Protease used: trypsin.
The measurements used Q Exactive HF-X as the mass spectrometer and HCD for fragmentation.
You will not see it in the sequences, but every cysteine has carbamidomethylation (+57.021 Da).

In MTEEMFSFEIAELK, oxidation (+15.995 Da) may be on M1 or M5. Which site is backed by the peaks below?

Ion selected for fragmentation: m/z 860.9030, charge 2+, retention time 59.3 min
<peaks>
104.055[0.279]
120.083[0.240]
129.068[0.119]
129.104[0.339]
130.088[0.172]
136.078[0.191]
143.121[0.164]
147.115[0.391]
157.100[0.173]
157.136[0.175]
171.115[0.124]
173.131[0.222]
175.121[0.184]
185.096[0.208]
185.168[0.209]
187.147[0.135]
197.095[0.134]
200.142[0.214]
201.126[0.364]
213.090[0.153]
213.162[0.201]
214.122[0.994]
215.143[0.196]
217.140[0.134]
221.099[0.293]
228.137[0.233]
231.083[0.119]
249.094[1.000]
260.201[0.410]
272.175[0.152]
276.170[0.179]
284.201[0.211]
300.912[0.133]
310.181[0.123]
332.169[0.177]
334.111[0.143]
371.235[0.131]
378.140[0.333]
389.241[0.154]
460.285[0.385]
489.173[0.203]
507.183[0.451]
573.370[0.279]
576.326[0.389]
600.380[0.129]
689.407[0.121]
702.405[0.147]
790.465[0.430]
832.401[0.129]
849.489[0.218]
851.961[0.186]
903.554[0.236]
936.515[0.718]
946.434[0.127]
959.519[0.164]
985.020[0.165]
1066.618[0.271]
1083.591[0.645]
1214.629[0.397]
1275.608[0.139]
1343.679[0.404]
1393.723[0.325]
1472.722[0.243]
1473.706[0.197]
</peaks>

Ion(s) b2 at 249.094, b4 at 507.183 and y11 at 1343.679: match for M1, no match for M5. The site is M1, and the peptide is written M(ox)TEEMFSFEIAELK.

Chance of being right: 90%
Identified fragments: 104.055 is imm(M), 120.083 is imm(F), 129.104 is y1-H2O, 130.088 is y1-NH3, 147.115 is y1, 185.096 is b2-CH4SO, 221.099 is a2, 231.083 is b2-H2O, 249.094 is b2, 260.201 is y2, 371.235 is y3-H2O, 378.140 is b3, 389.241 is y3, 460.285 is y4, 489.173 is b4-H2O, 507.183 is b4, 573.370 is y5, 702.405 is y6, 849.489 is y7, 936.515 is y8, 1083.591 is y9, 1214.629 is y10, 1343.679 is y11, 1472.722 is y12